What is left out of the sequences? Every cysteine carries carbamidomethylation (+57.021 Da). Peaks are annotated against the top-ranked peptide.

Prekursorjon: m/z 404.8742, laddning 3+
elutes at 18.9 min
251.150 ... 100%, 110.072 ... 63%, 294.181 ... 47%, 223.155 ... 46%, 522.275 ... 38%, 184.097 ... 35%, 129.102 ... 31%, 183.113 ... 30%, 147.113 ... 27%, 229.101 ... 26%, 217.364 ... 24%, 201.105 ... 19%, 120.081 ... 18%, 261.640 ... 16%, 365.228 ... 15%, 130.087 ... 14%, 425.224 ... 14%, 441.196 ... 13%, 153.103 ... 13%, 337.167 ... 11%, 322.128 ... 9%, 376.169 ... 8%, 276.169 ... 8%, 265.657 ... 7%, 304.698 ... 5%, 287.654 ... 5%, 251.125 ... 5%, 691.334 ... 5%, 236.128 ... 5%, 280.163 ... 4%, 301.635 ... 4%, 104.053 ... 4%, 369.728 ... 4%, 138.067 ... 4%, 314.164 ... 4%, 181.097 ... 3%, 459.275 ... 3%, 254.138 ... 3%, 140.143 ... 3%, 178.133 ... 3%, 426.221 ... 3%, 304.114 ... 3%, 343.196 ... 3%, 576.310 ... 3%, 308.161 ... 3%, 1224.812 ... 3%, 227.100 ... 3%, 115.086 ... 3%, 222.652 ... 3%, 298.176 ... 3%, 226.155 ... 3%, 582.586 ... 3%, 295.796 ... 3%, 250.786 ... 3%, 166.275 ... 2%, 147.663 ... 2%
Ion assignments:
| m/z | ion |
|---|---|
| 147.11 | y1 +K |
| 294.18 | y2 +F |
| 425.22 | y3 +M |
| 522.28 | y4 +P |
| 261.64 | y4^2 |
| 251.15 | b2 +HL |
| 576.31 | b4 +PK[Succinyl] |
| 691.33 | b5 +D |
| 129.10 | y1-18 |
| 130.09 | y1-17 |
| 276.17 | y2-18 |
| 337.17 | b5-18^2 |
| 223.16 | a2 |
| 201.11 | int(PM-28) |
| 229.10 | int(PM) |
| 376.17 | int(PMF) |
| 441.20 | int(PK[Succinyl]D) |
| 104.05 | imm. M |
| 110.07 | imm. H |
| 120.08 | imm. F |
Match: HLPK[Succinyl]DPMFK (0.99)
Elemental formula: C56H85N13O15S; Calculated monoisotopic mass: 1211.6009 Da; Precursor error: -0.1 ppm; Share of listed intensity explained: 69%; Order not shown by the fragments: H1-L2, P3-K4

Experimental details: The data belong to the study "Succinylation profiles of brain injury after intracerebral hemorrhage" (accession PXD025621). The sample comes from Mus musculus. Sample conditions: strain: C57BL/6; material: brain tissue; treatment: sham (saline injection); time: 3 days after surgery; extract: succinyllysine-enriched peptides. The proteins were cleaved with trypsin. The spectra come from Q Exactive HF, and fragmentation was by HCD.